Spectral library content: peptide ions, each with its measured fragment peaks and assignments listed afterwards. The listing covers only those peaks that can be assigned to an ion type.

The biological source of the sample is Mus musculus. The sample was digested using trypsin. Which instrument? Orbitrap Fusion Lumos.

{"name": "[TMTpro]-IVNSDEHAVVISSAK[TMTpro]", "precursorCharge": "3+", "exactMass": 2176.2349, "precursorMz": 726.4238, "masses": [110.072, 209.105, 239.116, 249.098, 267.111, 305.217, 338.149, 418.301, 451.324, 517.370, 522.359, 541.285, 550.292, 585.811, 609.390, 631.415, 635.342, 696.427, 718.442, 809.507, 833.473, 908.580, 934.522, 944.507, 962.515, 1007.655], "heights": [1000, 54, 35, 26, 68, 93, 41, 114, 216, 116, 103, 40, 826, 511, 147, 61, 175, 297, 31, 185, 373, 115, 112, 28, 828, 61], "ion": ["Imm-H", "int(HA)", "int(EH-CO)", "int(EH-H2O)", "int(EH)", "tag ion", "int(EHA)", "b1", "y1", "b2", "y2", "b7-H2O 2+", "b7 2+", "b8 2+", "y3", "b3", "b9 2+", "y4", "b4", "y5", "b5", "y6", "a6", "b6-H2O", "b6", "y7"]}
Estimated probability: 0.99

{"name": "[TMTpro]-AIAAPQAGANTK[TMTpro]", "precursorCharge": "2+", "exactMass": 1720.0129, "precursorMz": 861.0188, "masses": [198.124, 226.121, 297.157, 305.217, 348.259, 376.253, 451.321, 461.342, 489.337, 532.382, 539.260, 552.372, 560.375, 603.417, 631.412, 666.414, 737.451, 794.470, 856.526, 865.507, 927.572, 976.548, 984.586, 993.564, 1072.606, 1073.599, 1090.624, 1161.663, 1169.673], "heights": [28, 133, 77, 238, 194, 723, 272, 95, 510, 50, 50, 216, 1000, 93, 801, 188, 73, 257, 116, 191, 51, 63, 36, 56, 54, 78, 548, 69, 37], "ion": ["int(PQ-CO)", "int(PQ)", "int(APQ)", "tag ion", "a1", "b1", "y1", "a2", "b2", "a3", "int(PQAGAN)", "y2", "b3", "a4", "b4", "y3", "y4", "y5", "b6", "y6", "b7", "y7-NH3", "b8", "y7", "y8-H2O", "y8-NH3", "y8", "y9", "b10"]}
Estimated probability: 0.99

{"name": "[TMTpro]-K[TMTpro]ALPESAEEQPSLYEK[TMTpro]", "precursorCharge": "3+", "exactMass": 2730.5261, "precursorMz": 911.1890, "masses": [451.322, 461.328, 580.369, 617.893, 653.403, 717.938, 743.428, 782.445, 846.479, 921.632, 1040.604], "heights": [693, 531, 598, 353, 340, 580, 663, 573, 493, 465, 1000], "ion": ["y1", "b3 2+", "y2", "b6 2+", "b7 2+", "b8 2+", "y3", "b9 2+", "b10 2+", "b3", "y6"]}
Estimated probability: 0.99

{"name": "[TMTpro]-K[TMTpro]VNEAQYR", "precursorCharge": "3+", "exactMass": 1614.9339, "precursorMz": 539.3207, "masses": [101.071, 112.087, 136.076, 158.093, 175.120, 305.217, 321.159, 338.186, 369.265, 475.820, 537.281, 575.868, 639.898, 763.354, 780.369, 879.440], "heights": [185, 189, 411, 354, 980, 355, 245, 198, 335, 453, 1000, 245, 169, 203, 313, 452], "ion": ["Imm-Q", "Imm-R-NH3", "Imm-Y", "y1-NH3", "y1", "tag ion", "y2-NH3", "y2", "b1 2+", "b3 2+", "y4", "b5 2+", "b6 2+", "y6-NH3", "y6", "y7"]}
Estimated probability: 0.99

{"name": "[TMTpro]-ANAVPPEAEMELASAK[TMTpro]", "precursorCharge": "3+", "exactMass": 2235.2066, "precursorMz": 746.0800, "masses": [102.056, 104.054, 159.077, 305.216, 324.157, 395.193, 451.324, 490.297, 522.361, 524.237, 533.339, 561.333, 609.390, 655.275, 660.402, 662.423, 680.430, 793.522], "heights": [33, 34, 34, 60, 88, 123, 240, 82, 135, 355, 76, 385, 184, 66, 1000, 29, 194, 51], "ion": ["Imm-E", "Imm-M", "int(AS)", "tag ion", "int(PPE)", "int(PPEA)", "y1", "b2", "y2", "int(PPEAE)", "a3", "b3", "y3", "int(PPEAEM)", "b4", "y4-H2O", "y4", "y5"]}
Estimated probability: 0.99